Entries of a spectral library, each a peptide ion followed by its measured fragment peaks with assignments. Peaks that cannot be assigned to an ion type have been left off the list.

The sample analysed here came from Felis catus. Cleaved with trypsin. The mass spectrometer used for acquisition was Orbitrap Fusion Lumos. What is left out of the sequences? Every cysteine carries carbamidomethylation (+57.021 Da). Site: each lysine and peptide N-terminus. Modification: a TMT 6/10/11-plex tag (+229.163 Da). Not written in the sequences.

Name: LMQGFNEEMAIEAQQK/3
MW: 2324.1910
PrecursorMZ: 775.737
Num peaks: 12
120.081 24 imm F
230.170 100 cleaved tag
343.256 16 b1+
376.276 59 y1+
504.336 15 y2+
632.390 22 y3+
659.374 21 b4+
703.429 32 y4+
832.475 15 y5+
920.483 18 b6+
1178.572 27 b8+
1380.646 18 b10+
ID confidence: high

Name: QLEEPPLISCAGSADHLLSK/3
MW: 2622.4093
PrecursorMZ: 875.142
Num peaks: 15
110.071 100 imm H
230.170 96 cleaved tag
358.229 22 b1+
376.276 86 y1+
463.309 35 y2+
471.314 15 b2+
576.391 52 y3+
600.356 19 b3+
689.476 48 y4+
729.399 100 b4+
826.450 14 b5+
826.537 27 y5+
948.021 25 y16++
967.984 16 b16++
1036.587 37 b7+
ID confidence: high

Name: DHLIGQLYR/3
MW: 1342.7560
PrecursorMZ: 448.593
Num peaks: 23
101.071 6 imm Q
110.071 25 imm H
136.075 11 imm Y
158.092 5 y1-NH3+
175.118 21 y1+
186.087 7 internal GQ
230.170 67 cleaved tag
241.631 24 b2++
298.174 12 b3++
299.171 7 internal IGQ
321.156 11 y2-NH3+
345.196 37 b1+
451.265 6 y3+
454.260 26 a2+
482.255 100 b2+
567.342 6 a3+
579.325 7 y4+
595.339 15 b3+
619.319 6 y5-NH3+
636.345 79 y5+
732.400 5 y6-NH3+
749.429 31 y6+
765.440 5 b5+
ID confidence: high

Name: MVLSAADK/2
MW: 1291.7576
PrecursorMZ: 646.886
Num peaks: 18
230.170 82 cleaved tag
333.215 23 a1+
361.210 57 b1+
376.275 100 y1+
432.283 13 a2+
460.279 56 b2+
491.302 15 y2+
562.339 30 y3+
573.362 33 b3+
633.375 20 y4+
637.878 9 p-H2O++
660.395 23 b4+
720.407 48 y5+
731.432 20 b5+
802.470 21 b6+
833.491 42 y6+
917.495 45 b7+
932.560 27 y7+
ID confidence: high

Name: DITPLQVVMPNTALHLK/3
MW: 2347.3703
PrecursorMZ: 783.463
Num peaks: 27
101.071 18 imm Q
110.071 21 imm H
212.103 15 internal PN
230.170 31 cleaved tag
313.712 10 y3++
339.203 29 internal PLQ
345.197 17 b1+
376.276 64 y1+
384.187 12 internal PNTA
458.282 18 b2+
489.360 78 y2+
541.320 22 b3-H2O+
559.329 94 b3+
561.845 39 y8++
626.419 76 y3+
634.335 17 internal PNTALH
739.503 40 y4+
769.466 89 b5+
897.524 88 b6+
930.509 10 b15++
968.593 11 a7+
978.541 15 b16-NH3++
996.592 53 b7+
1095.662 40 b8+
1122.683 100 y8+
1226.701 32 b9+
1253.722 21 y9+
ID confidence: high

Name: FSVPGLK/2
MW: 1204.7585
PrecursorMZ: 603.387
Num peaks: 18
120.081 4 imm F
230.170 63 cleaved tag
349.244 8 a1+
376.276 45 y1+
377.239 21 b1+
436.278 5 a2+
446.262 6 b2-H2O+
464.271 45 b2+
489.361 4 y2+
535.344 19 a3+
545.329 7 b3-H2O+
546.382 6 y3+
563.339 46 b3+
594.379 5 p-H2O++
643.434 100 y4+
717.413 6 b5+
742.503 8 y5+
829.534 15 y6+
ID confidence: high